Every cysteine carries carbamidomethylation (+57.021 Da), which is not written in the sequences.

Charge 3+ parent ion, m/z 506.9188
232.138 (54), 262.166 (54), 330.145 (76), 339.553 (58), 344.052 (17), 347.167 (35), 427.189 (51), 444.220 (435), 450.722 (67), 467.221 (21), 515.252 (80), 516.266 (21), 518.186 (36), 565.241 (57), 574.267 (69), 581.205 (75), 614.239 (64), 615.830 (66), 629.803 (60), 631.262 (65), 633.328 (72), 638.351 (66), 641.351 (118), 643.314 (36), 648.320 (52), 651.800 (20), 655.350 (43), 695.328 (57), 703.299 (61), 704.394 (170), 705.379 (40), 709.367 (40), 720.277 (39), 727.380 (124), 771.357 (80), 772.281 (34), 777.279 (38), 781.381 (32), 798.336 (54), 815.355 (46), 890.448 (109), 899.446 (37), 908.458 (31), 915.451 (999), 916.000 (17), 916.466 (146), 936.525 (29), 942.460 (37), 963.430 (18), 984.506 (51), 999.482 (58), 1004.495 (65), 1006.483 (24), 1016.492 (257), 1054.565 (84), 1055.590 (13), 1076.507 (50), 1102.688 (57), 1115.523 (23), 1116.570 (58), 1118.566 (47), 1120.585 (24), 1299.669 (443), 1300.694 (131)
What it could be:
* LFIHTDYNAPN[Deamidated]GR 0.95
Modifications: deamidation on N11
Chemical formula: C68H99N19O21
Precursor mass error: +5.4 ppm
Explained intensity: 21%
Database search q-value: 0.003
Neutral mass: 1517.735 Da
Residues the ladder does not order: L1-F2, I3-D6, G12-R13
Labelled peaks: {"y4": 444.220, "b6": 727.380, "b7": 890.448, "y5": 515.252, "y3-NH3": 330.145, "b8": 1004.495, "y11++": 629.803, "y2": 232.138, "y4-NH3": 427.189, "b6-H2O": 709.367, "y3": 347.167}

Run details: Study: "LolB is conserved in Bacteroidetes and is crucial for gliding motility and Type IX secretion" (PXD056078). Sample origin: Flavobacterium johnsoniae. Membranes pelleted by ultracentrifugation, inner membrane solubilized with N-lauroylsarcosine; FASP trypsin digestion; nanoElute2 60 min gradient, C18 25 cm column; timsTOF Pro PASEF; PEAKS label-free quantification. Protease for the digest: trypsin. Acquired on timsTOF Pro.